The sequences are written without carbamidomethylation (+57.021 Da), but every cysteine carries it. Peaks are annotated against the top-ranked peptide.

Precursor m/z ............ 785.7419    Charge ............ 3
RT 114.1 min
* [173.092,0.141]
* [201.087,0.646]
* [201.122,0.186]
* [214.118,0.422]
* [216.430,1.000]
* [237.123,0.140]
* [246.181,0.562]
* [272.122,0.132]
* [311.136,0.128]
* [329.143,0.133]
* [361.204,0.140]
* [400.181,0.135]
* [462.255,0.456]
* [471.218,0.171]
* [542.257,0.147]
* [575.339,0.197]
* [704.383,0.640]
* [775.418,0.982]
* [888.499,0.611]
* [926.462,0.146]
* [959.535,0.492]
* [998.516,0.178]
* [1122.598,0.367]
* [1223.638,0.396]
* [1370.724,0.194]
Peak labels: 246.181 = y2 +VK | 361.204 = y3 +D | 462.255 = y4 +T | 575.339 = y5 +L | 704.383 = y6 +E | 775.418 = y7 +A | 888.499 = y8 +L | 959.535 = y9 +A | 1122.598 = y10 +Y | 1223.638 = y11 +T | 1370.724 = y12 +F | 214.118 = b3 +AAA | 471.218 = b5 +EQ | 542.257 = b6 +A | 998.516 = y18-NH3++ | 173.092 = int. AE-CO | 201.087 = int. AE | 201.122 = int. SL | 272.122 = int. AAE | 311.136 = int. AEQ-H2O | 329.143 = int. AEQ | 400.181 = int. AAEQ
Peptide call: AAAEQASLDKFTYALAELTDVK
Confidence: 99%
Mods: none; Share of listed intensity explained: 85%; Bond coverage: 14 of 21; Neutral mass: 2354.204 Da; Stretches of unproven order: E4-Q5, S7-K10, V21-K22

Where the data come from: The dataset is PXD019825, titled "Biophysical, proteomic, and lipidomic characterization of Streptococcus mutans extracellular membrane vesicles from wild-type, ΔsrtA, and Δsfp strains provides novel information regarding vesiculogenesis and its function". The biological source of the sample is Streptococcus mutans serotype C. The sample: material: cytoplasmic membrane; medium: Terleckyj defined medium; genotype: sfp deletion. The digesting enzyme was trypsin. Note that the instrument was Q Exactive HF.